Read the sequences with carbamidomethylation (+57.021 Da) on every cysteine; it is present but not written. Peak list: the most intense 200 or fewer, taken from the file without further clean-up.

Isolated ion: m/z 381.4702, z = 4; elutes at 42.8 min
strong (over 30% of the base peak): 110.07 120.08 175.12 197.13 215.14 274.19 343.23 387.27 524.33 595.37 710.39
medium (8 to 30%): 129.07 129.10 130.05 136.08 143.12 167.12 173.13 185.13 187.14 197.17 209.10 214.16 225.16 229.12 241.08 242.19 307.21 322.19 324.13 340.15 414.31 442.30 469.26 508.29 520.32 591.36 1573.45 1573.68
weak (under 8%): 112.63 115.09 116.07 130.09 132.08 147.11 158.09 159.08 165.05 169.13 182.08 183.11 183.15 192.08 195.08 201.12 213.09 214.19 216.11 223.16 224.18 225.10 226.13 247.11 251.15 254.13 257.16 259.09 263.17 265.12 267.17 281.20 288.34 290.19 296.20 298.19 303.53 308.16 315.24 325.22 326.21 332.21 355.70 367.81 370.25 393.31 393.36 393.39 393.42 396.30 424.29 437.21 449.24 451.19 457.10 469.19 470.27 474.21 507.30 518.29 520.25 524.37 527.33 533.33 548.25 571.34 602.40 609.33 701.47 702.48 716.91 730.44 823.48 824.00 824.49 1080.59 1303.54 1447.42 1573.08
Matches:
1. KLTVEEIDAHLVR | confident
Modifications: none
Chemical formula: C67H115N19O21
Monoisotopic mass: 1521.8515 Da
Precursor mass error: +0.1 ppm
Explained intensity: 64%
Bond coverage: 11 of 12
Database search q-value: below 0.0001
Protein match: Proteasome subunit alpha type-6 (A0A3Q0KVA6)
Protein's organism: Schistosoma mansoni
Precursor neutral mass: 1521.852 Da
Peak identities: 175.12 y1, 274.19 y2, 387.27 y3, 524.33 y4, 595.37 y5, 298.19 y5 2+, 710.39 y6, 355.70 y6 2+, 823.48 y7, 242.19 b2, 343.23 b3, 442.30 b4, 571.34 b5, 158.09 y1-NH3, 257.16 y2-NH3, 370.25 y3-NH3, 507.30 y4-NH3, 224.18 b2-H2O, 225.16 b2-NH3, 325.22 b3-H2O, 326.21 b3-NH3, 424.29 b4-H2O, 214.19 a2, 315.24 a3, 414.31 a4, 508.29 precursor 3+, 173.13 internal TV-CO, 183.11 internal TV-H2O, 187.14 internal LT-CO, 197.13 internal LT-H2O, 201.12 internal TV, 209.10 internal AH, 215.14 internal LT, 223.16 internal HL-CO, 229.12 internal VE, 241.08 internal EE-H2O, 251.15 internal HL, 259.09 internal EE, 322.19 internal AHL, 324.13 internal DAH, 437.21 internal IDAH, 110.07 H immonium

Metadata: Sample species: Schistosoma mansoni. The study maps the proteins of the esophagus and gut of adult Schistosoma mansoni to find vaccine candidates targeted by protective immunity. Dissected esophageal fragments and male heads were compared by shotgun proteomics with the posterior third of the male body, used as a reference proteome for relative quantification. Recorded for this sample: material: esophageal fragment; time: adult, 45 days after mouse infection. The digest was prepared with trypsin.